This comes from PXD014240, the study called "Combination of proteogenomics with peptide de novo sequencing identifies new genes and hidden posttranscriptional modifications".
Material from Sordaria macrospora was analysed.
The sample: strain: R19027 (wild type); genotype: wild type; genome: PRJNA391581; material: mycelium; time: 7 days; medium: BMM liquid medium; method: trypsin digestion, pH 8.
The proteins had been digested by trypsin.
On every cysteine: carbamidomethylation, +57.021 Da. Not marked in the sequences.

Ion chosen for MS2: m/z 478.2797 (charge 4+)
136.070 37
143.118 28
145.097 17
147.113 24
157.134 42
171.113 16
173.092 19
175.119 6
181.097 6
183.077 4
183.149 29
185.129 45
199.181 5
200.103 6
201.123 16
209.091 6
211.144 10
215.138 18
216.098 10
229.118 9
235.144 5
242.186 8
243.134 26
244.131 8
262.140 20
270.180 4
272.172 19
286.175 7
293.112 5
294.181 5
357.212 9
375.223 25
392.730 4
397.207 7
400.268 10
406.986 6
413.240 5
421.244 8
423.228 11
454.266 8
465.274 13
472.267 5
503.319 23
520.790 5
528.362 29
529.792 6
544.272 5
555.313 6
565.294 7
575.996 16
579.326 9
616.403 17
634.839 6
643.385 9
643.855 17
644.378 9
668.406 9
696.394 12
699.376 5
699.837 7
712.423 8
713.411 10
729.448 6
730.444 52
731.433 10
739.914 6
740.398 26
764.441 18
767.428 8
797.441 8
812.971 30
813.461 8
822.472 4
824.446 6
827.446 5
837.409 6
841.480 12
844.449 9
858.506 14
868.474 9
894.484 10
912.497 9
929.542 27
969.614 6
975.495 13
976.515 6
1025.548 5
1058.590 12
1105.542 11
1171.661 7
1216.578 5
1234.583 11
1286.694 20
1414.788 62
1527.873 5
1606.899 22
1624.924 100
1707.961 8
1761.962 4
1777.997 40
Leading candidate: IATPLKDLEAQNLKLDK
Confidence: very high, 99%
Competing matches: nothing close
Elemental formula: C85H148N22O27
Theoretical neutral mass: 1909.0884 Da
Intensity explained: 60%
Bond coverage: 15 of 16
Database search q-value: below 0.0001
Species: Sordaria macrospora
Neutral mass: 1909.090 Da
Peaks accounted for: y14+ at 1624.92 | y12+ at 1414.79 | y6+ at 730.44 | b2+ at 185.13 | a2+ at 157.13 | y14++ at 812.97 | internal PL-CO at 183.15 | y8+ at 929.54 | internal LE at 243.13 | y3+ at 375.22 | y1+ at 147.11 | y4+ at 503.32 | y11+ at 1286.69 | y2+ at 262.14 | internal AT at 173.09 | internal LE-CO at 215.14 | y13++ at 764.44 | y11++ at 643.86 | y5+ at 616.40 | internal AT-CO at 145.10 | internal DL-CO at 201.12 | y15+++ at 576.00 | y7+ at 858.51 | y8++ at 465.27 | y7-NH3+ at 841.48 | y9+ at 1058.59 | internal PLKDLE at 696.39 | internal PL at 211.14 | y3-H2O+ at 357.21 | internal DL at 229.12 | y2-H2O+ at 244.13 | internal LK at 242.19 | internal PLKD at 454.27 | y15-H2O+ at 1707.96 | y7-NH3++ at 421.24 | y10+ at 1171.66 | b3+ at 286.18 | y14++++ at 406.99 | internal AQ at 200.10 | y9++ at 529.79 | y12+++ at 472.27 | y13+ at 1527.87 | y9-H2O++ at 520.79